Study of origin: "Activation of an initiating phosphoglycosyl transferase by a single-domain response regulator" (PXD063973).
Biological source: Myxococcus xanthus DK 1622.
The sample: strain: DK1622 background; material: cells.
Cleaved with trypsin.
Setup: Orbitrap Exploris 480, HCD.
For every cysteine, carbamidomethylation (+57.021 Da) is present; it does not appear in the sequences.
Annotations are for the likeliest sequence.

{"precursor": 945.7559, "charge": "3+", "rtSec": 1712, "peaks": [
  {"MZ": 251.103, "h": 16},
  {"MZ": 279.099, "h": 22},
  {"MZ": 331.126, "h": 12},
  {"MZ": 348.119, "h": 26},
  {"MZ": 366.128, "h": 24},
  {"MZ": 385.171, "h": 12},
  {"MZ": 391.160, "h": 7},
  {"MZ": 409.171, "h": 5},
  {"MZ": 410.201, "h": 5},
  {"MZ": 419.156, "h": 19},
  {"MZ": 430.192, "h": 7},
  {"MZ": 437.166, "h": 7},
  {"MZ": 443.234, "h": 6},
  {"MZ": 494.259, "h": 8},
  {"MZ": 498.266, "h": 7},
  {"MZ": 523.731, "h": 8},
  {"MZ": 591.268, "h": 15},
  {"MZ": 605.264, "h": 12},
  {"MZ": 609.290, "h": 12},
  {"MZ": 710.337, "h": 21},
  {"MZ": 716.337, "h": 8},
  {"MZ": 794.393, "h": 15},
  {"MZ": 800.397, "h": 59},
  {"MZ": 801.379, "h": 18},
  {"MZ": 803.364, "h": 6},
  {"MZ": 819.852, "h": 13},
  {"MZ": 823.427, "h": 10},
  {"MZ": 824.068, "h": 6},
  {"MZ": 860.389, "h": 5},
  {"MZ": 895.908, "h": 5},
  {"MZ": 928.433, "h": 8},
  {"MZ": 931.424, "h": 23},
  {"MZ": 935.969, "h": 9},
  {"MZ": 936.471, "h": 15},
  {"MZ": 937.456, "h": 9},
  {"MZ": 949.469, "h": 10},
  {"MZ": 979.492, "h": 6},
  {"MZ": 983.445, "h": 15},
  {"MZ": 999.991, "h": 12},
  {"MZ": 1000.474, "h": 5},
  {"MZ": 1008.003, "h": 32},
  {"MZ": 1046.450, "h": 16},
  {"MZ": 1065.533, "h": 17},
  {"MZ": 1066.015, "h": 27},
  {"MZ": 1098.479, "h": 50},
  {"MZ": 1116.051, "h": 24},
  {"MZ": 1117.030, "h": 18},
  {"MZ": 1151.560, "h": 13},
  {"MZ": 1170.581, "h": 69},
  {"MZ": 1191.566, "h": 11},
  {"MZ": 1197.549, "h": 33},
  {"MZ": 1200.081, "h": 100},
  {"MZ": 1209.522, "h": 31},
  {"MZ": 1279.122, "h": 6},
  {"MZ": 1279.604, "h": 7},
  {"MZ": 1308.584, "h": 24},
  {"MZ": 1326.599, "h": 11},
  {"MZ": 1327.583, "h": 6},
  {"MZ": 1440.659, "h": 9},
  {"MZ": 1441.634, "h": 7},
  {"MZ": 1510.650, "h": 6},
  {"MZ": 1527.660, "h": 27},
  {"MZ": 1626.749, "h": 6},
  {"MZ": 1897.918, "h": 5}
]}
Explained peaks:
- 494.259: y4
- 609.290: y5 +D
- 710.337: y6 +T
- 823.427: y7 +L
- 983.445: y8 +C
- 1098.479: y9 +D
- 1197.549: y10 +V
- 1326.599: y11 +E
- 1440.659: y12 +N
- 1527.660: y13 +S
- 1626.749: y14 +V
- 716.337: b7
- 803.364: b8 +S
- 860.389: b9 +G
- 931.424: b10 +A
- 1046.450: b11 +N[+0.9840]
- 523.731: b11^2
- 1209.522: b12 +Y
- 605.264: b12^2
- 1308.584: b13 +V
- 819.852: b16^2 +SNE
- 591.268: y5-H2O
- 1510.650: y13-NH3
- 331.126: int(SNE)
- 430.192: int(VSNE)
Potential peptides: {"LYGHSSASGAN[+0.9840]YVSNEVDCLTDFEAK": "99%"}
Mods: deamidation on N11; Theoretical neutral mass: 2834.2341 Da; Explained intensity: 37%; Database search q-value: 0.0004; From protein: 2-oxoisovalerate dehydrogenase subunit alpha (MXAN_4564, Q1D3P1)